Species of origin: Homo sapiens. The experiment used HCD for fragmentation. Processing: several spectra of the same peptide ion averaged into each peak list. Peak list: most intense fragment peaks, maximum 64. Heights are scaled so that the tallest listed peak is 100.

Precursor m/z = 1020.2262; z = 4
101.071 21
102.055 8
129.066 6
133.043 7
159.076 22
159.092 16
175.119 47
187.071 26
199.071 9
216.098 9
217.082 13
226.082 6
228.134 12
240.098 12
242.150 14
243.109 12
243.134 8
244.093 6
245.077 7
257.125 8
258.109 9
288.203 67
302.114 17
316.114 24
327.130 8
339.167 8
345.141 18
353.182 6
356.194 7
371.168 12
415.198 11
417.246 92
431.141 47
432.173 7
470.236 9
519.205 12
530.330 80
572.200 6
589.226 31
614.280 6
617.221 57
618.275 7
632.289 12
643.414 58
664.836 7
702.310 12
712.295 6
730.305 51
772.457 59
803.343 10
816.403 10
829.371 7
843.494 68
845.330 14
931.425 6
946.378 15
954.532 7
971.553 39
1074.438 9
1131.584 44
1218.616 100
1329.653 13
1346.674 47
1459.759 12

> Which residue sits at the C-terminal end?
Arginine (R)

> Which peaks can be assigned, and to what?
175.119: y1, 288.203: y2, 417.246: y3, 530.330: y4, 643.414: y5, 772.457: y6, 843.494: y7, 971.553: y8, 1131.584: y9, 1218.616: y10, 1346.674: y11, 1459.759: y12, 187.071: b2, 316.114: b3, 431.141: b4, 617.221: b5, 730.305: b6, 845.330: b7, 946.378: b8, 1074.438: b9, 954.532: y8-NH3, 1329.653: y11-NH3, 664.836: y11-H2O++, 712.295: b6-H2O, 159.076: a2, 589.226: a5, 702.310: a6, 199.071: internal-DT-H2O, 216.098: internal-QS, 217.082: internal-DT, 228.134: internal-LN, 240.098: internal-EQ-H2O, 242.150: internal-QL, 243.109: internal-NQ, 243.134: internal-EL, 245.077: internal-ED, 257.125: internal-QQ, 258.109: internal-EQ, 302.114: internal-DW, 327.130: internal-DTQ-H2O, 345.141: internal-DTQ, 356.194: internal-LNQ, 371.168: internal-NQQ, 415.198: internal-DWL, 432.173: internal-DTQS, 470.236: internal-NQQV, 101.071: immonium Q, 102.055: immonium E, 133.043: immonium C(cam), 159.092: immonium W

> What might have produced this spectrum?
* DAEDWLDTQSEELNQQVVSSSEQLQSC[Carbamidomethyl]QAEIIELR [99%]

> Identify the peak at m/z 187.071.
Ion: b2. m/z: 187.071. Corresponds to the first 2 residues (DA), charge 1+.

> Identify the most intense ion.
m/z 1218.616 corresponds to y10, i.e. the last 10 residues (SCQAEIIELR), charge 1+.

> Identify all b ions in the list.
b2, b3, b4, b5, b6, b7, b8 and b9.